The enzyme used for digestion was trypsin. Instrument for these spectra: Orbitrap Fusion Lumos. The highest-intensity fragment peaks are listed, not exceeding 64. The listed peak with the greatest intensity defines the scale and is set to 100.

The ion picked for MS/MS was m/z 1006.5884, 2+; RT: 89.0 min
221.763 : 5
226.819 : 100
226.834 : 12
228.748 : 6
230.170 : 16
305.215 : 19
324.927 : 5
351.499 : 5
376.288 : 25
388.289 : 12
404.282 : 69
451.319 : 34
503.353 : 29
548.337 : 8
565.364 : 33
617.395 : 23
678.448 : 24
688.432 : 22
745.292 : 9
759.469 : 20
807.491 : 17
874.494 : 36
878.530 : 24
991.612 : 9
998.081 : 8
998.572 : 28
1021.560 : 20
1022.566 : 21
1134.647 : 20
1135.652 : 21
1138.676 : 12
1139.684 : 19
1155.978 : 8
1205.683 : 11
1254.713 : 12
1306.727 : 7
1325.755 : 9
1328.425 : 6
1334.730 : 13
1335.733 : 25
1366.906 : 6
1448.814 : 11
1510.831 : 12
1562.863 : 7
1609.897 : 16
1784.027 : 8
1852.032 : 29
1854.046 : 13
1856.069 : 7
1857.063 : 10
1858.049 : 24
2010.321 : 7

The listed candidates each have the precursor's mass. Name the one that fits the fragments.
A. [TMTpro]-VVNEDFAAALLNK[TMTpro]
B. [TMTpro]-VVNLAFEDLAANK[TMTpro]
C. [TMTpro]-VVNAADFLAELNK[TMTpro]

C, namely [TMTpro]-VVNAADFLAELNK[TMTpro]. Count of matched b and y ions: 7 for A, 5 for B and 17 for C.

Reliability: secure
Peak identities:
b1	404.282
b6	874.494
y1	451.319
y2	565.364
b2	503.353
a1	376.288
y3	678.448
y5	878.530
b3	617.395
b4	688.432
b7 iso1	1022.566
b8 iso1	1135.652
b7	1021.560
b8	1134.647
b5	759.469
intact tag	305.215
y4	807.491
b10	1334.730
y7	1138.676
b9	1205.683
y6	991.612
p-NH3++	998.081
y2-NH3	548.337
y9-H2O	1306.727